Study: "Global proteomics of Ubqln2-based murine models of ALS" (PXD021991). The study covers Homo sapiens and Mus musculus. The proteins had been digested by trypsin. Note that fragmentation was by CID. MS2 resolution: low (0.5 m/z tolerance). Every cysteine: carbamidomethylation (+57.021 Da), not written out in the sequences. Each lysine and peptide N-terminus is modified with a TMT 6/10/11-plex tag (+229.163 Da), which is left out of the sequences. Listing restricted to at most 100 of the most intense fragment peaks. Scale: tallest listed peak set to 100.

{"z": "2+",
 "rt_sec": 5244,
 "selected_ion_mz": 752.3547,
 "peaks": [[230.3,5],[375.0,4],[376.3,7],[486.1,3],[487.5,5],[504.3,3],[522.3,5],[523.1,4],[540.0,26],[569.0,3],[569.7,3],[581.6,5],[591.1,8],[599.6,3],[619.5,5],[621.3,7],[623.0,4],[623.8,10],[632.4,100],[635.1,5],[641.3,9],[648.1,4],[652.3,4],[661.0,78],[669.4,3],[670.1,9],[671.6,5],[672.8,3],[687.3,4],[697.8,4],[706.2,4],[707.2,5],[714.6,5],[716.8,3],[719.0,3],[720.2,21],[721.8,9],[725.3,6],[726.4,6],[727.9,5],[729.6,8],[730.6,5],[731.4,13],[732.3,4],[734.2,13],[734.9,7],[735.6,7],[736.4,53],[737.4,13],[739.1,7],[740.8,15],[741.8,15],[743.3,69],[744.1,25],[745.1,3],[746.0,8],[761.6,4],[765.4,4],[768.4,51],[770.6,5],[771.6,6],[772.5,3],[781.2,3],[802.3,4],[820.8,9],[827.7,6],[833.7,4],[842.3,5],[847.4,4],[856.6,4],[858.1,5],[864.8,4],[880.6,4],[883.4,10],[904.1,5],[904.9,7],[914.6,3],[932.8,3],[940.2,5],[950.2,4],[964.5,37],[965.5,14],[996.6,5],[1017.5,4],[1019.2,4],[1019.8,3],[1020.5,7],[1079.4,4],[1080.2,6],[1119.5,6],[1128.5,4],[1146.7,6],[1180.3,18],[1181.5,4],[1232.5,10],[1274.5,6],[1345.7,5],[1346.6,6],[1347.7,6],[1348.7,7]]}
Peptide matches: {"GSSCFPVDTTGF": "tentative, 45%"}
Precursor neutral mass: 1502.695 Da
Fragment ions: 540.0 y5; 736.4 y7; 883.4 y8; 768.4 b5; 964.5 b7; 847.4 b6-H2O; 743.3 precursor-H2O^2+; 737.4 y7 isotope; 965.5 b7 isotope